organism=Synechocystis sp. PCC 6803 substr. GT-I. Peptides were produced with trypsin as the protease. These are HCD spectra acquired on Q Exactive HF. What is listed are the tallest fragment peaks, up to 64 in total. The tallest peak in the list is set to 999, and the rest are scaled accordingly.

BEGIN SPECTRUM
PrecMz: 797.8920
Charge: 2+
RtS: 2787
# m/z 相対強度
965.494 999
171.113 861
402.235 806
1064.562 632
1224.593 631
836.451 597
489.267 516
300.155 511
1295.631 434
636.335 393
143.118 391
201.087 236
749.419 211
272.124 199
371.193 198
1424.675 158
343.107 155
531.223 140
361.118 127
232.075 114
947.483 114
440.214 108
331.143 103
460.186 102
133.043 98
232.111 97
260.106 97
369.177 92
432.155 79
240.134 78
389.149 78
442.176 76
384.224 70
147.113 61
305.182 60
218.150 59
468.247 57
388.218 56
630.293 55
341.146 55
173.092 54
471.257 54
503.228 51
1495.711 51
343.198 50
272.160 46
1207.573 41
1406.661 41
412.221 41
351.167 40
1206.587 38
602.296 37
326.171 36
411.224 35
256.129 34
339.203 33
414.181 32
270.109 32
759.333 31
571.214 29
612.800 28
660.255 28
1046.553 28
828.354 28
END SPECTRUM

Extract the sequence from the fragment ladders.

The precursor is at m/z 797.8920, its charge is 2+, and its neutral mass is 1593.769 Da.

y series, reading in from the C-terminus, initial value water plus a proton (19.018):
y1 147.113: +128.095 = K
y2 218.150: +71.037 = A
y3 305.182: +87.032 = S
y4 402.235: +97.053 = P
y5 489.267: +87.032 = S
y6 636.335: +147.068 = F
y7 749.419: +113.084 = L/I
y8 836.451: +87.032 = S
y9 965.494: +129.043 = E
y10 1064.562: +99.068 = V
y11 1224.593: +160.031 = C(+57.02)
y12 1295.631: +71.038 = A
y13 1424.675: +129.044 = E
y14 1495.711: +71.036 = A
The gap from the last y ion to the whole peptide (MH+) is 99.07, which corresponds to V

Reading from the N-terminal end, the b series starts at a proton (1.007):
b2 171.113: +170.106 = a gap that fits A + V, or G + L/I (order open)
b3 300.155: +129.042 = E
b4 371.193: +71.038 = A
b5 531.223: +160.030 = C(+57.02)
b6 630.293: +99.070 = V
b7 759.333: +129.040 = E

For the matched peptide, VAEAC[+57.0215]VESLFSPSAK, the calculated mass is 1593.771 Da. Caveat: nothing in these steps tells L from I.

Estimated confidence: 0.99
Peaks accounted for: y1 +K (147.113), y2 +A (218.150), y3 +S (305.182), y4 +P (402.235), y5 +S (489.267), y6 +F (636.335), y7 +L (749.419), y8 +S (836.451), y9 +E (965.494), y10 +V (1064.562), y11 +C[+57.0215] (1224.593), y11 2+ (612.800), y12 +A (1295.631), y13 +E (1424.675), y14 +A (1495.711), b2 +VA (171.113), b3 +E (300.155), b4 +A (371.193), b5 +C[+57.0215] (531.223), b6 +V (630.293), b7 +E (759.333), y4-H2O (384.224), y5-H2O (471.257), y9-H2O (947.483), y10-H2O (1046.553), y11-H2O (1206.587), y11-NH3 (1207.573), y13-H2O (1406.661), b8-H2O (828.354), a2 (143.118), a3 (272.160), a4 (343.198), a5 (503.228), a6 (602.296), internal-AE-CO (173.092), internal-AE (201.087), internal-AC[+57.0215] (232.075), internal-C[+57.0215]V-CO (232.111), internal-PSA (256.129), internal-C[+57.0215]V (260.106), internal-AEA (272.124), internal-AC[+57.0215]V (331.143), internal-EAC[+57.0215]-H2O (343.107), internal-EAC[+57.0215] (361.118), internal-C[+57.0215]VE (389.149), internal-AEAC[+57.0215] (432.155), internal-EAC[+57.0215]V (460.186), immonium C(cam) (133.043)